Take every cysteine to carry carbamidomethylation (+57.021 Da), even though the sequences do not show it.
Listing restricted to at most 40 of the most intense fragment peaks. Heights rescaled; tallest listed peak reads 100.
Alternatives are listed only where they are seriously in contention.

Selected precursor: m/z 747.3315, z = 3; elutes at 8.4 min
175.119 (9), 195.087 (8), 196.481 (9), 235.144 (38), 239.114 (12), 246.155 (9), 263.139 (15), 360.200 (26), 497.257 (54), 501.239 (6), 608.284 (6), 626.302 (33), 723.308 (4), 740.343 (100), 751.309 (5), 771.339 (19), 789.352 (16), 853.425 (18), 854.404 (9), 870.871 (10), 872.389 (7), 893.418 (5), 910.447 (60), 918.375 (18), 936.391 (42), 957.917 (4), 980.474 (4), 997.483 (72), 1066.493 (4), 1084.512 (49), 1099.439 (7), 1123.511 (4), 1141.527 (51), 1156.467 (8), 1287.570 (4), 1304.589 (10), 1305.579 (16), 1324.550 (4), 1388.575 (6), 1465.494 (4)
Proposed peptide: YVTHGSGSM(ox)YGSSGINEHNAR (prob. 0.99)
Chemical formula: C92H138N30O34S; Theoretical neutral mass: 2238.9712 Da; Error: +0.6 ppm; Source protein: Protein arginine N-methyltransferase (SMACR_02353, A0A8S8ZTB2); Observed mass: 2238.973 Da
Marked peaks:
175.119 y1
195.087 HG internal
235.144 a2
239.114 TH internal
246.155 y2
263.139 b2
360.200 y3
497.257 y4
501.239 b4
608.284 y5-H2O
626.302 y5
723.308 y6-NH3
740.343 y6
771.339 b8-H2O
789.352 b8
853.425 y7
872.389 b9-CH4SO
893.418 y8-NH3
910.447 y8
918.375 b9-H2O
936.391 b9
997.483 y9
1066.493 y10-H2O
1084.512 y10
1099.439 b10
1123.511 y11-H2O
1141.527 y11
1156.467 b11
1287.570 y12-NH3
1304.589 y12

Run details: This sample is of Sordaria macrospora origin. Conditions of this sample: strain: R19027 (wild type); genotype: wild type; genome: PRJNA391581; material: mycelium; time: 7 days; medium: BMM liquid medium; method: trypsin digestion, pH 8. Digest: trypsin.